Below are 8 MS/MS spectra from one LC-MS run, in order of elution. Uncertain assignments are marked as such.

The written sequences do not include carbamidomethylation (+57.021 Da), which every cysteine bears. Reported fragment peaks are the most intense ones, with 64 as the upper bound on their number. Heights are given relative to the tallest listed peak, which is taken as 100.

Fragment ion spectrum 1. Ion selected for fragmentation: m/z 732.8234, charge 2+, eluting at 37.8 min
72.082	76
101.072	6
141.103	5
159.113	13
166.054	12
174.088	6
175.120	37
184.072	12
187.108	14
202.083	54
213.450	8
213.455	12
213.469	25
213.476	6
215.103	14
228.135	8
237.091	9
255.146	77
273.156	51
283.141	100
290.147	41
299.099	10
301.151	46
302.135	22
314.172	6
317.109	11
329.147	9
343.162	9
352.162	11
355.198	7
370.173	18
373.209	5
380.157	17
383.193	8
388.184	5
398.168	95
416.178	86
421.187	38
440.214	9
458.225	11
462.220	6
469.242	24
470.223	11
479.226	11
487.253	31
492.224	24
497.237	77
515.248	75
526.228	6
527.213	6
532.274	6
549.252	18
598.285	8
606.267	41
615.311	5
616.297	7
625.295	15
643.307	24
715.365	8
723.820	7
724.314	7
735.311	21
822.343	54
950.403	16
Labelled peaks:
y1 175.12
y2 290.15
y3 421.19
y4 492.22
y5 606.27
y6 735.31
y7 822.34
y8 950.40
b3 202.08
b4 301.15
b5 416.18
b6 515.25
b7 643.31
b3-H2O 184.07
b4-H2O 283.14
b5-H2O 398.17
b6-H2O 497.24
b7-H2O 625.30
a3 174.09
a4 273.16
a5 388.18
a6 487.25
a7 615.31
parent-H2O++ 723.82
parent-NH3++ 724.31
SV-CO internal 159.11
SV internal 187.11
VD internal 215.10
VQ internal 228.14
SVD internal 302.14
VDV internal 314.17
DVQ internal 343.16
Imm-V 72.08
Imm-Q 101.07
Putative peptide: GGSVDVQSENAMDR
How sure: 0.99
Lower-ranked matches: none

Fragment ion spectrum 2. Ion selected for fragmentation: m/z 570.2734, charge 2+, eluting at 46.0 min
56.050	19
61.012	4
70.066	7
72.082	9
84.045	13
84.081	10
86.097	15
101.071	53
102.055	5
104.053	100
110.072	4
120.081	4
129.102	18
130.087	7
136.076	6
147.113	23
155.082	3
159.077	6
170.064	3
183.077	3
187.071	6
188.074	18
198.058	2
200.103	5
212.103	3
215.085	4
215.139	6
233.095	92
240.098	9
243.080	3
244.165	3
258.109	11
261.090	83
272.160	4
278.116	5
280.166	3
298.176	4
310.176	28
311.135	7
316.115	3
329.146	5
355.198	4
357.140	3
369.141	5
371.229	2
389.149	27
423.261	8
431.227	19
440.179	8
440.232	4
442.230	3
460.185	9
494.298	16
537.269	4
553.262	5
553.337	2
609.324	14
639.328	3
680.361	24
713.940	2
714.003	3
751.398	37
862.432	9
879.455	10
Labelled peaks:
y1 147.11
y2 310.18
y3 423.26
y4 494.30
y5 609.32
y6 680.36
y7 751.40
y8 879.46
y8++ 440.23
b2 261.09
b3 389.15
b4 460.19
y1-H2O 129.10
y1-NH3 130.09
y8-NH3 862.43
y8-H2O++ 431.23
b2-H2O 243.08
a2 233.10
AD-CO internal 159.08
AD internal 187.07
QA internal 200.10
EQ-H2O internal 240.10
EQ internal 258.11
EQA-H2O internal 311.14
EQA internal 329.15
Imm-E-H2O 84.05
Imm-K-NH3 84.08
Imm-L/I 86.10
Imm-Q 101.07
Imm-E 102.06
Imm-M 104.05
Imm-Y 136.08
Putative peptide: MEQAADALYK
How sure: 0.99
Lower-ranked matches: none

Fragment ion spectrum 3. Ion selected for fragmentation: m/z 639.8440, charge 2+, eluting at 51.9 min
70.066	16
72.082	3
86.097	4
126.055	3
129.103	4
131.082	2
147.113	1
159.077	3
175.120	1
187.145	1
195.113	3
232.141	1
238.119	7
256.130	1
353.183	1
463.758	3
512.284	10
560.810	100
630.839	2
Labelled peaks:
y1 175.12
y2 232.14
y8++ 463.76
y9++ 512.28
y10++ 560.81
b2 159.08
b3 256.13
b4 353.18
b3-H2O 238.12
a2 131.08
parent-H2O++ 630.84
PP internal 195.11
Imm-P 70.07
Imm-L/I 86.10
Putative peptide: GTPPPENLQLGR
How sure: 0.90
Lower-ranked matches: none

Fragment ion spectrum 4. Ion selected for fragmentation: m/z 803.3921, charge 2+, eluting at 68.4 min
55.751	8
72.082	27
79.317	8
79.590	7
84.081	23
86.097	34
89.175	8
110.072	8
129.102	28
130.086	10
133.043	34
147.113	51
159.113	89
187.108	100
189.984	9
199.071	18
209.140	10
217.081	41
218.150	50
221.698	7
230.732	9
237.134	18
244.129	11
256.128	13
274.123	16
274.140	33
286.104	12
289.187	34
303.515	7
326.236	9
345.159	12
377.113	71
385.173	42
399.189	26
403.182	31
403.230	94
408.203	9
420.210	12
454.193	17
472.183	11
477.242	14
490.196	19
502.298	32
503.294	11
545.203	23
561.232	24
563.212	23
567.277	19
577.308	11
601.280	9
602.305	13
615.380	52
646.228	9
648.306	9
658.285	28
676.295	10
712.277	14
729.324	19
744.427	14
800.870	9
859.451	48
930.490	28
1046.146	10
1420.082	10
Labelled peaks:
y1 147.11
y2 218.15
y3 289.19
y4 403.23
y5 502.30
y6 615.38
y7 744.43
y8 859.45
y9 930.49
y11++ 602.31
b2 187.11
b3 274.14
b4 403.18
b5 563.21
b6 676.30
y1-H2O 129.10
y1-NH3 130.09
b3-H2O 256.13
b4-H2O 385.17
b5-H2O 545.20
b6-H2O 658.29
b7-H2O 729.32
a2 159.11
a6 648.31
SE-H2O internal 199.07
SE internal 217.08
CL internal 274.12
CLA internal 345.16
SEC internal 377.11
SECL internal 490.20
Imm-V 72.08
Imm-K-NH3 84.08
Imm-L/I 86.10
Imm-C(cam) 133.04
Putative peptide: SVSECLADELVNAAK
How sure: 0.99
Lower-ranked matches: none

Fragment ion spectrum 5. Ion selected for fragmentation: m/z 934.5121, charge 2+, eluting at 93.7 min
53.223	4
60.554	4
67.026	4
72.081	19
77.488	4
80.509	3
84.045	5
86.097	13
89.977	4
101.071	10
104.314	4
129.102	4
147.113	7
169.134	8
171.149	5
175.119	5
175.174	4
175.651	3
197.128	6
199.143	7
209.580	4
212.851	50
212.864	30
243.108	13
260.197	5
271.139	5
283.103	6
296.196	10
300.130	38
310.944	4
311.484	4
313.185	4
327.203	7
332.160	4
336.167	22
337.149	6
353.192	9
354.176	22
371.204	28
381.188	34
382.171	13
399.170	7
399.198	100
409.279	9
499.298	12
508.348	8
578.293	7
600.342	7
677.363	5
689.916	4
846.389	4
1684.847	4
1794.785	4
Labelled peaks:
y1 175.12
y4 499.30
y5 600.34
b2 243.11
b3 300.13
b4 399.20
b3-NH3 283.10
b4-H2O 381.19
b4-NH3 382.17
b6-NH3 578.29
b7-NH3 677.36
a1 101.07
a4 371.20
VP-CO internal 169.13
VV-CO internal 171.15
VP internal 197.13
VV internal 199.14
NGV internal 271.14
VPV internal 296.20
PVVI internal 409.28
PVVIV internal 508.35
Imm-V 72.08
Imm-Q-NH3 84.05
Imm-L/I 86.10
Putative peptide: QNGVPVVIVSSGMTPNIR
How sure: 0.90
Lower-ranked matches: none

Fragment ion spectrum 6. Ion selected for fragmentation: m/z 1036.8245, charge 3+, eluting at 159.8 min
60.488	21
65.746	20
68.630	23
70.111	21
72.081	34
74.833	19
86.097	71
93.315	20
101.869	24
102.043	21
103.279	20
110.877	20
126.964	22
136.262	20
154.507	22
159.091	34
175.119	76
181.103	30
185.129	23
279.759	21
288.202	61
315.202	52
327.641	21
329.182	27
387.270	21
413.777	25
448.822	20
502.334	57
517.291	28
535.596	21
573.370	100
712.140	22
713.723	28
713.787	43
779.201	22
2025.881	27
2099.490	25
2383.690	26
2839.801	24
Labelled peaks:
y1 175.12
y2 288.20
y4 502.33
y5 573.37
b4 329.18
Imm-L/I 86.10
Imm-W 159.09
Putative peptide: LTGGPANSGCLGYGEAGGMGEGWGDAIATLIR
How sure: 0.60
Lower-ranked matches: none of these - 0.40

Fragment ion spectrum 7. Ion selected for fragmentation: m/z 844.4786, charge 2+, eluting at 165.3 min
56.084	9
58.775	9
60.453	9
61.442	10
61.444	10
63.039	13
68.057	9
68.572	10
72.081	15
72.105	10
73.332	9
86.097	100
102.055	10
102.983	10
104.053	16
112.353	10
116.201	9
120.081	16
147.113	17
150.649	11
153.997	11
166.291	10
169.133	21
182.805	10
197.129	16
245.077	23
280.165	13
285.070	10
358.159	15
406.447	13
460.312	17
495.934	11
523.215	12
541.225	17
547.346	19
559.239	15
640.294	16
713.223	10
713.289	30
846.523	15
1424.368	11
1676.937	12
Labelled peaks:
y1 147.11
y4 460.31
y5 547.35
y8 846.52
b2 245.08
b3 358.16
b5 559.24
b5-H2O 541.23
b6-H2O 640.29
a1 102.06
Imm-V 72.08
Imm-L/I 86.10
Putative peptide: EDINSVALTVVSSLLK
How sure: 0.90
Lower-ranked matches: none

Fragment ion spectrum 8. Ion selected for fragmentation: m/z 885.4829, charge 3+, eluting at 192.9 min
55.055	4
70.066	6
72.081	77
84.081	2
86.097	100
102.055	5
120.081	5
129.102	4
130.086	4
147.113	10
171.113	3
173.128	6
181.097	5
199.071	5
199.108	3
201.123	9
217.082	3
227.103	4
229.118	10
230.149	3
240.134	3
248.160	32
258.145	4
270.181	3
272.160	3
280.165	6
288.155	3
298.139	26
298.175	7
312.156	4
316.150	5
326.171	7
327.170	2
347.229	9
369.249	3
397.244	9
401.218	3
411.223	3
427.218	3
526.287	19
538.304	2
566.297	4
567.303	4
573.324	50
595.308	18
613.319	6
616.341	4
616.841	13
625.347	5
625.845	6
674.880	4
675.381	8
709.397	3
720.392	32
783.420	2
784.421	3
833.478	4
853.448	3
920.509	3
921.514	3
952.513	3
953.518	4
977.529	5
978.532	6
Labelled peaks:
y1 147.11
y2 248.16
y3 347.23
y5 573.32
y6 720.39
y7 833.48
y8 920.51
y9 977.53
b2 171.11
b3 272.16
b5 566.30
b8 853.45
b9 952.51
y1-H2O 129.10
y1-NH3 130.09
y2-H2O 230.15
b4-H2O 401.22
a5 538.30
SL-CO internal 173.13
PT-H2O internal 181.10
ES-H2O internal 199.07
PT internal 199.11
SL internal 201.12
ES internal 217.08
PE internal 227.10
VE internal 229.12
SLG-H2O internal 240.13
SLG internal 258.15
VPT-H2O internal 280.17
SSL internal 288.16
VES-H2O internal 298.14
VPT internal 298.18
VES internal 316.15
PEV internal 326.17
SLVP internal 397.24
PEVT internal 427.22
PTVVE internal 526.29
PTVVES internal 613.32
Imm-P 70.07
Imm-V 72.08
Imm-K-NH3 84.08
Imm-L/I 86.10
Imm-E 102.06
Imm-F 120.08
y9 isotope 978.53
Putative peptide: IGTFFSSLVPTVVESLGSIFPEVTK
How sure: 0.99
Lower-ranked matches: none

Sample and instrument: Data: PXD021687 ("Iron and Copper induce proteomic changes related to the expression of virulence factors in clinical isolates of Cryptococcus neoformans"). Organism(s): Cryptococcus neoformans VNI. Cells were broken by bead beating in lysis buffer and the cytoplasmic extract was cleaned on a concentrator gel. Proteins were reduced, alkylated and digested in-gel with trypsin. Label-free nanoLC-MS/MS was run on an EASY-nLC1000 with a Q Exactive HF. Sample conditions: strain: clinical isolate 2807 (VNI); material: cytoplasmic protein extract of yeast cells; medium: minimal medium. Enzyme used for proteolysis: trypsin. Measurements were performed with Q Exactive HF as the instrument.